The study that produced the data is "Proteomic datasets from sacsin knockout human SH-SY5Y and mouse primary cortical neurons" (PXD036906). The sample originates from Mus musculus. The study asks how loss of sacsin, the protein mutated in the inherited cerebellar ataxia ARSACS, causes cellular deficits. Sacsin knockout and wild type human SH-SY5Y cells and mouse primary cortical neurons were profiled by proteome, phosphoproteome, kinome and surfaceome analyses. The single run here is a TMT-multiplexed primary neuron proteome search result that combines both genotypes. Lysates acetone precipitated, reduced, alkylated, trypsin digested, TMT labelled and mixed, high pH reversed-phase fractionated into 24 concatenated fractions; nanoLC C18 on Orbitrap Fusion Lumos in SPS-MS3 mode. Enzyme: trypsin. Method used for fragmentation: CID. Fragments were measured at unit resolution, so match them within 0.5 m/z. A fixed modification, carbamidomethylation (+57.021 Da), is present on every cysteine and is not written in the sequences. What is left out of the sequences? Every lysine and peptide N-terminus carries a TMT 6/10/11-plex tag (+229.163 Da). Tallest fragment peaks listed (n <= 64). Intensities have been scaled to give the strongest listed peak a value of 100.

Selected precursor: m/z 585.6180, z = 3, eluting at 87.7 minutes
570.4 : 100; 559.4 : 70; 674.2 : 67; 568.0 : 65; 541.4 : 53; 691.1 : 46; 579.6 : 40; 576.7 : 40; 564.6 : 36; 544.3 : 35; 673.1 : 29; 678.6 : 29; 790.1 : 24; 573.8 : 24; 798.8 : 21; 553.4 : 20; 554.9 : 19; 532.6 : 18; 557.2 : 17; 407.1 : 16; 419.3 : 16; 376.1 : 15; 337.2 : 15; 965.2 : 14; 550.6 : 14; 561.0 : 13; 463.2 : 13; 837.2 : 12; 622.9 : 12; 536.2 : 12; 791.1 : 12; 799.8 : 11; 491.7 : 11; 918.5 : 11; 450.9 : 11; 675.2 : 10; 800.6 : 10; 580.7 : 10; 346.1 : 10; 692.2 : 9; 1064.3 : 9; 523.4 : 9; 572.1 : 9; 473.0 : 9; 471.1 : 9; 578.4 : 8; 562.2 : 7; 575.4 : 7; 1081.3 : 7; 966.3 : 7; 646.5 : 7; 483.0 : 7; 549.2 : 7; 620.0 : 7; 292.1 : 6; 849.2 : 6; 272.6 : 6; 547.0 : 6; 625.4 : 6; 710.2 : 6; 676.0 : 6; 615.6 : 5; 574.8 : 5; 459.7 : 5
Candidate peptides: {"DSELYQVFHACR(cit)": "favoured, 80%"}
Neutral mass: 1753.832 Da
Peak assignments: y4 2+ (272.6); y5 2+ (346.1); y3 (407.1); y7 2+ (459.7); b6 2+ (483.0); y8 2+ (541.4); y4 (544.3); b3 (561.0); p-H2O 3+ (579.6); y5-H2O (673.1); b4 (674.2); b4 13C (675.2); y5 (691.1); y5 13C (692.2); b10 2+ (710.2); y6 or b11 2+ (790.1); b5 (837.2); b6 (965.2); b6 13C (966.3); b7 (1064.3); y8 (1081.3)